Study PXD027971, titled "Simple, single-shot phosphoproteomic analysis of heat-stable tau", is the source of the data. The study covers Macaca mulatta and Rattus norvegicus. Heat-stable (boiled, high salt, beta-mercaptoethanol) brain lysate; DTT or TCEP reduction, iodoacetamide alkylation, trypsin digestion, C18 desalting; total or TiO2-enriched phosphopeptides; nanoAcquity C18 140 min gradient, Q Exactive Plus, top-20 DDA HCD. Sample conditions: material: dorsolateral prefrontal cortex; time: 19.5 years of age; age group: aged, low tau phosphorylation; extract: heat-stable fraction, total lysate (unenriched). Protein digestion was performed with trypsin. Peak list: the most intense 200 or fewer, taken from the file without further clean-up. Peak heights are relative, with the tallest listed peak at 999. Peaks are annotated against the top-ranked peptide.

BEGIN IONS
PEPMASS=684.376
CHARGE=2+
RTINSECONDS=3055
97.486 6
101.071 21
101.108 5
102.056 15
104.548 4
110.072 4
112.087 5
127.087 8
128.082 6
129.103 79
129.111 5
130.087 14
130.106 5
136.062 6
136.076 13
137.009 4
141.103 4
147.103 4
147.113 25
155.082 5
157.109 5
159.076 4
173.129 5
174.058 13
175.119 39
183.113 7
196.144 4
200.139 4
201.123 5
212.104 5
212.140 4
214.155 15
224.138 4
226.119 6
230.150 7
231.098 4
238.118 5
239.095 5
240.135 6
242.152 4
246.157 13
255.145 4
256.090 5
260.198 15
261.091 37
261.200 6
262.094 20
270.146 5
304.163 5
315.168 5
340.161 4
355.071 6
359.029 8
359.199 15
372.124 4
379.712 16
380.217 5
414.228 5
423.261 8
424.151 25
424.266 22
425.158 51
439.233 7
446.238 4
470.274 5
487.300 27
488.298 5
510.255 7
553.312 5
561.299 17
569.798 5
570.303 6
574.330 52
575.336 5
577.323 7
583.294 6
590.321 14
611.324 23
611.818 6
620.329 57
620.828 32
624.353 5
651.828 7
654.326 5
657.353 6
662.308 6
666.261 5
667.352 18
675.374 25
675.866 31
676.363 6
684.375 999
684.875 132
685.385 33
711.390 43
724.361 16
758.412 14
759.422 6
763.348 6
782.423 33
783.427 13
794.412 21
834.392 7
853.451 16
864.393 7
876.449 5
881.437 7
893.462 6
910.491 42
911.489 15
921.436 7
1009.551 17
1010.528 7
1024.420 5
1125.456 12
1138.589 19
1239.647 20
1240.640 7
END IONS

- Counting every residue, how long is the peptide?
  Its length is 12 residues.

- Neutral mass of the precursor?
  Using (m/z − 1.00728) × 2, the mass is 1366.737 Da.

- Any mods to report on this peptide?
  Negative.

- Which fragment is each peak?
  - y(1), 147.113
- y(4), 487.300
- y(5), 574.330
- y(6), 711.390
- y(7), 782.423
- y(8), 910.491
- y(9), 1009.551
- y(10), 1138.589
- y(10)++, 569.798
- y(11), 1239.647
- y(11)++, 620.329
- b(2), 230.150
- b(3), 359.199
- b(6), 657.353
- b(7), 794.412
- b(8), 881.437
- b(11)++, 611.324
- y(1)-H2O, 129.103
- y(1)-NH3, 130.087
- y(4)-NH3, 470.274
- y(8)-NH3, 893.462
- y(10)-NH3++, 561.299
- b(2)-H2O, 212.140
- a(1), 101.108
- a(8), 853.451
- prec-H2O++, 675.374
- prec-NH3++, 675.866
- prec++, 684.375
- TE internal, 231.098
- immonium Q, 101.071
- immonium E, 102.056
- immonium H, 110.072
- immonium R-NH3, 112.087
- y(1)-H2O isotope, 130.106
- y(10)++ isotope, 570.303
- y(5) isotope, 575.336
- y(11)++ isotope, 620.828
- prec-NH3++ isotope, 676.363
- prec++ isotope, 684.875
- y(7) isotope, 783.427
- y(8) isotope, 911.489

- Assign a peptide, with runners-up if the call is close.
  {"KTEVQAHSPSRK": 0.99}